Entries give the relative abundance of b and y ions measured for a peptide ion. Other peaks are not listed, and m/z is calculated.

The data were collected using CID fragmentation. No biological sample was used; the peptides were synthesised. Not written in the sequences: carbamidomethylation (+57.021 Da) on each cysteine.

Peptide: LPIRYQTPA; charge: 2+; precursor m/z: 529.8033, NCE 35
187.108; 490 y2 / 211.144; 32 b2 / 288.155; 179 y3 / 322.200; 1 b5²⁺ /
324.228; 17 b3 / 368.193; 4 y6²⁺ / 386.229; 10 b6²⁺ / 416.214; 7 y4 /
424.735; 6 y7²⁺ / 436.753; 100 b7²⁺ / 473.261; 362 y8²⁺ / 480.329; 45 b4 /
485.279; 121 b8²⁺ / 579.277; 15 y5 / 643.393; 23 b5 / 735.378; 57 y6 /
771.451; 284 b6 / 848.462; 76 y7 / 872.499; 999 b7 / 945.515; 24 y8 /
969.552; 1 b8

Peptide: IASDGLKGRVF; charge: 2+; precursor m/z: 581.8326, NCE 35
166.086; 2 y1 / 185.128; 62 b2 / 265.155; 16 y2 / 272.160; 24 b3 /
303.690; 33 y5²⁺ / 343.198; 4 b7²⁺ / 360.232; 8 y6²⁺ / 387.187; 116 b4 /
388.742; 353 y7²⁺ / 421.256; 34 y3 / 444.209; 63 b5 / 446.256; 119 y8²⁺ /
449.759; 406 b9²⁺ / 478.277; 543 y4 / 489.772; 999 y9²⁺ / 499.293; 360 b10²⁺ /
525.291; 631 y10²⁺ / 557.293; 71 b6 / 606.372; 379 y5 / 685.388; 42 b7 /
719.456; 83 y6 / 742.409; 18 b8 / 776.478; 503 y7 / 891.505; 81 y8 /
898.510; 37 b9 / 978.537; 229 y9 / 997.579; 9 b10 / 1049.574; 35 y10

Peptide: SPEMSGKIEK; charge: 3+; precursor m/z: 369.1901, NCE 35
138.581; 2 y2²⁺ / 147.113; 94 y1 / 185.092; 224 b2 / 195.123; 39 y3²⁺ /
259.171; 62 y4²⁺ / 276.155; 21 y2 / 287.682; 140 y5²⁺ / 314.135; 81 b3 /
331.198; 209 y6²⁺ / 359.165; 64 b7²⁺ / 389.239; 90 y3 / 396.718; 248 y7²⁺ /
445.175; 36 b4 / 461.239; 903 y8²⁺ / 480.229; 92 b9²⁺ / 509.766; 999 y9²⁺ /
517.334; 246 y4 / 532.207; 11 b5 / 574.356; 55 y5 / 589.229; 12 b6 /
661.388; 64 y6 / 717.324; 10 b7 / 792.428; 24 y7 / 830.408; 8 b8 /
921.471; 4 y8

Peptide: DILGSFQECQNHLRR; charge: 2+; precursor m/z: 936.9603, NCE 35
331.220; 3 y2 / 342.202; 6 b3 / 399.224; 5 b4 / 444.304; 6 y3 /
486.256; 8 b5 / 492.251; 36 y7²⁺ / 556.773; 6 y8²⁺ / 581.363; 12 y4 /
620.802; 11 y9²⁺ / 633.324; 9 b6 / 694.336; 20 y10²⁺ / 695.406; 10 y5 /
715.312; 2 b12²⁺ / 737.852; 21 y11²⁺ / 761.383; 7 b7 / 766.363; 40 y12²⁺ /
822.905; 29 y13²⁺ / 823.465; 27 y6 / 849.904; 27 b14²⁺ / 879.447; 999 y14²⁺ /
890.425; 22 b8 / 983.495; 43 y7 / 1050.456; 4 b9 / 1112.538; 4 y8 /
1178.515; 4 b10 / 1240.596; 2 y9 / 1292.558; 4 b11 / 1387.665; 1 y10 /
1429.616; 12 b12 / 1474.697; 1 y11 / 1531.718; 1 y12 / 1542.701; 14 b13 /
1644.802; 1 y13 / 1698.802; 60 b14

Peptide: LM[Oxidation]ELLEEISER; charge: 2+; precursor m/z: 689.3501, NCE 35
261.127; 198 b2 / 304.162; 86 y2 / 317.164; 1 y5²⁺ / 381.685; 1 y6²⁺ /
390.169; 335 b3 / 391.194; 546 y3 / 438.227; 2 y7²⁺ / 503.253; 379 b4 /
504.278; 352 y4 / 559.290; 6 y9²⁺ / 616.337; 299 b5 / 632.808; 180 y10²⁺ /
633.320; 544 y5 / 745.380; 182 b6 / 762.363; 999 y6 / 874.423; 176 b7 /
875.447; 925 y7 / 987.507; 257 b8 / 988.531; 492 y8 / 1074.539; 53 b9 /
1117.573; 874 y9 / 1203.581; 22 b10 / 1264.609; 10 y10

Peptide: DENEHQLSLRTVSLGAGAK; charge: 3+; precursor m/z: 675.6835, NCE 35
202.119; 3 y5²⁺ / 218.150; 14 y2 / 245.077; 47 b2 / 275.171; 31 y3 /
302.177; 3 y7²⁺ / 313.114; 4 b5²⁺ / 346.208; 33 y4 / 359.120; 50 b3 /
377.144; 9 b6²⁺ / 402.235; 6 y9²⁺ / 403.230; 42 y5 / 477.202; 12 b8²⁺ /
480.285; 77 y10²⁺ / 488.162; 70 b4 / 516.314; 51 y6 / 533.744; 5 b9²⁺ /
536.827; 83 y11²⁺ / 580.343; 287 y12²⁺ / 603.346; 223 y7 / 611.794; 119 b10²⁺ /
625.221; 179 b5 / 636.885; 195 y13²⁺ / 662.318; 70 b11²⁺ / 700.915; 684 y14²⁺ /
702.414; 115 y8 / 711.852; 76 b12²⁺ / 753.280; 123 b6 / 755.368; 60 b13²⁺ /
769.444; 999 y15²⁺ / 803.462; 105 y9 / 811.910; 52 b14²⁺ / 833.965; 342 y16²⁺ /
840.421; 110 b15²⁺ / 866.364; 114 b7 / 875.940; 85 b16²⁺ / 890.987; 501 y17²⁺ /
904.450; 143 b17²⁺ / 939.969; 214 b18²⁺ / 953.396; 14 b8 / 959.563; 3 y10 /
1066.480; 15 b9 / 1072.647; 1 y11 / 1159.679; 8 y12 / 1222.581; 14 b10 /
1272.763; 8 y13 / 1323.629; 2 b11 / 1400.822; 2 y14 / 1422.697; 4 b12 /
1509.729; 2 b13 / 1622.813; 1 b14

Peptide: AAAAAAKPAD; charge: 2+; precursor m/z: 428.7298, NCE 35
134.045; 85 y1 / 143.081; 148 b2 / 205.082; 18 y2 / 214.119; 303 b3 /
251.137; 2 y5²⁺ / 278.166; 3 b7²⁺ / 285.156; 466 b4 / 286.656; 16 y6²⁺ /
302.135; 260 y3 / 322.174; 16 y7²⁺ / 326.692; 20 b8²⁺ / 356.193; 808 b5 /
357.693; 502 y8²⁺ / 362.211; 242 b9²⁺ / 393.211; 61 y9²⁺ / 501.267; 937 y5 /
555.325; 174 b7 / 572.304; 999 y6 / 643.341; 376 y7 / 652.378; 26 b8 /
714.378; 359 y8 / 723.415; 217 b9 / 785.415; 10 y9